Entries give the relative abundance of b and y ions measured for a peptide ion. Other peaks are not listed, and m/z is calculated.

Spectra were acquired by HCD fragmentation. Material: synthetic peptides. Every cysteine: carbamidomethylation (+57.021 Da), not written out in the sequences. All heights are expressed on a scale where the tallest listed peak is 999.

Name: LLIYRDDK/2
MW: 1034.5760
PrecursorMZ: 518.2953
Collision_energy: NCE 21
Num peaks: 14
147.113 160 y1
227.175 629 b2
262.140 999 y2
340.259 80 b3
377.167 20 y3
405.211 470 y6++
461.753 300 y7++
533.268 50 y4
659.424 20 b5
696.331 300 y5
774.451 649 b6
809.415 639 y6
889.478 120 b7
922.499 60 y7

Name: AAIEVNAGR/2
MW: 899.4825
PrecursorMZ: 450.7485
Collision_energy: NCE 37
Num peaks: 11
143.081 140 b2
175.119 130 y1
232.140 60 y2
256.166 70 b3
303.178 90 y3
385.208 20 b4
417.220 320 y4
516.289 789 y5
645.331 999 y6
758.416 250 y7
829.453 30 y8

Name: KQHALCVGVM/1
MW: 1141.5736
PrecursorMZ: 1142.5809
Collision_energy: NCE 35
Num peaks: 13
257.161 250 b2
394.220 699 b3
405.217 110 y4
465.257 919 b4
578.341 999 b5
678.331 40 y6
738.372 839 b6
749.368 70 y7
837.440 949 b7
886.427 559 y8
894.461 500 b8
993.530 689 b9
1014.486 110 y9

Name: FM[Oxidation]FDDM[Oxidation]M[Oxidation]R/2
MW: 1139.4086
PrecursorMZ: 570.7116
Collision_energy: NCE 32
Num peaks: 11
175.119 86 y1
295.111 457 b2
322.154 57 y2
423.660 57 y6++
442.180 29 b3
469.190 143 y3
497.177 86 y7++
584.217 228 y4
699.244 428 y5
846.312 999 y6
993.347 57 y7